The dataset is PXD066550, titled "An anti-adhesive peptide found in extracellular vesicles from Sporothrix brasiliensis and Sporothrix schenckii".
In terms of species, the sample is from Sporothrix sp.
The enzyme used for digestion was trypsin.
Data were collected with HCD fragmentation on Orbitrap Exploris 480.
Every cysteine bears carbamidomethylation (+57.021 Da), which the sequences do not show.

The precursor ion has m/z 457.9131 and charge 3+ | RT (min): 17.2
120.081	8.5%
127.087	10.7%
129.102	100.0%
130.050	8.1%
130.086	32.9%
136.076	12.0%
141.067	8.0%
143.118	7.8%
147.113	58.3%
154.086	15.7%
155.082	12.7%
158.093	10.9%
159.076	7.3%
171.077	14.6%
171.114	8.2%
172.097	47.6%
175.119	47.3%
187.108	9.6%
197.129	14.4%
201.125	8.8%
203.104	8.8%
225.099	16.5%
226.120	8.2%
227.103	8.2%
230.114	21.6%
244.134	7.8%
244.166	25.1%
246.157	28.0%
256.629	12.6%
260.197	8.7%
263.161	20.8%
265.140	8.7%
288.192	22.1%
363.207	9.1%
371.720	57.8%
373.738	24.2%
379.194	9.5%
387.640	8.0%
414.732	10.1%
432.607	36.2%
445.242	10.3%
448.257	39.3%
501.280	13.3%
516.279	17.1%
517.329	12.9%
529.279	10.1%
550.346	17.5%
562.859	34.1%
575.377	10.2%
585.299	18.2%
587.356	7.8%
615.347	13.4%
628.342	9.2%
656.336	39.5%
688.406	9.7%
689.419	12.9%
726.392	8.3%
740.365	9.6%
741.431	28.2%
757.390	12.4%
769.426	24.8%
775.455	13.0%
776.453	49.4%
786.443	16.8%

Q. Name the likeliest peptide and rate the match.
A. KREDLDVASNPK, near certain, 99%

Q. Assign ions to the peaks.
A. 129.102 -> y(1)-H2O, 130.086 -> y(1)-NH3, 147.113 -> y(1), 244.166 -> y(2), 256.629 -> b(4)-NH3(2+), 265.140 -> b(4)(2+), 379.194 -> b(6)(2+), 445.242 -> y(4), 501.280 -> a(4), 516.279 -> y(5), 529.279 -> b(4), 615.347 -> y(6), 740.365 -> b(6)-NH3, 757.390 -> b(6)

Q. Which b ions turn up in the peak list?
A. b4 and b6.

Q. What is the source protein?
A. Multiple RNA-binding domain-containing protein 1 (MRD1, A0ABP0AR69, Sporothrix eucalyptigena), residues 142 to 153.

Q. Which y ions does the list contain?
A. y1, y2, y4, y5 and y6.

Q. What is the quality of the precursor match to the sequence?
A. By calculation the m/z is 457.9124, which means an error of +1.5 ppm.